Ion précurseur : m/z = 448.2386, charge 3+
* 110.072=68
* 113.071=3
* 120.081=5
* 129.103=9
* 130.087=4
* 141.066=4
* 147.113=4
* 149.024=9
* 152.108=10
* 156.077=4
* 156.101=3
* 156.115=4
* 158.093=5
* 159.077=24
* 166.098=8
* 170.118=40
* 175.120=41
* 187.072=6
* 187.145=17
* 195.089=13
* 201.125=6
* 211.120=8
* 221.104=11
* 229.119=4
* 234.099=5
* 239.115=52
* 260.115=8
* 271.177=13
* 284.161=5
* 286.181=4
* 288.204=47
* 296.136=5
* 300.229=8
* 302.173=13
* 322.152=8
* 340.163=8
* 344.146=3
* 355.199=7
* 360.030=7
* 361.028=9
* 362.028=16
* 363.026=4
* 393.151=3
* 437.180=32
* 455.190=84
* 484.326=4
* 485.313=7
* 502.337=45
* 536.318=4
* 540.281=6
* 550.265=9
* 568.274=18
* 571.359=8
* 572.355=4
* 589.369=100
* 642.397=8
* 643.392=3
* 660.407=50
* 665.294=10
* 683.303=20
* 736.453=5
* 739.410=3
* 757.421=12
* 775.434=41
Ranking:
  HTTDLDASK(hib)IR, probability 90%
Elemental formula: C56H95N17O21
Theoretical neutral mass: 1341.6888 Da
Error: +3.8 ppm
Intensity explained: 78%
Bond coverage: 9 of 10
Protein: Creatine kinase U-type, mitochondrial (Ckmt1, P30275)
Fragment assignments:
- 589.37: y4
- 455.19: b4
- 110.07: imm(H)
- 239.12: b2
- 660.41: y5
- 288.20: y2
- 502.34: y3
- 775.43: y6
- 175.12: y1
- 437.18: b4-H2O
- 159.08: int. AS
- 683.30: b6
- 568.27: b5
- 271.18: y2-NH3
- 302.17: int. SK(hib)
- 757.42: y6-H2O
- 221.10: b2-H2O
- 665.29: b6-H2O
- 550.27: b5-H2O
- 211.12: a2
- 322.15: b3-H2O
- 340.16: b3
- 642.40: y5-H2O
- 571.36: y4-H2O
- 485.31: y3-NH3
- 187.07: int. DA
- 201.13: int. DL-CO
- 540.28: a5
- 284.16: int. SK(hib)-H2O
- 158.09: y1-NH3
- 141.07: int. AS-H2O
- 484.33: y3-H2O
- 229.12: int. DL
- 286.18: y4-H2O^2
- 344.15: int. DLD

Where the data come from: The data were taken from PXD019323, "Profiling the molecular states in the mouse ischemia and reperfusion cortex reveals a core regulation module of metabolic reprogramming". This one is from Mus musculus. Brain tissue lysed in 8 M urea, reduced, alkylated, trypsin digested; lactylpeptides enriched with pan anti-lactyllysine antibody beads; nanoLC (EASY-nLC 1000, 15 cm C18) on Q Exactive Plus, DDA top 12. Digest: trypsin. Acquisition: HCD on Q Exactive Plus.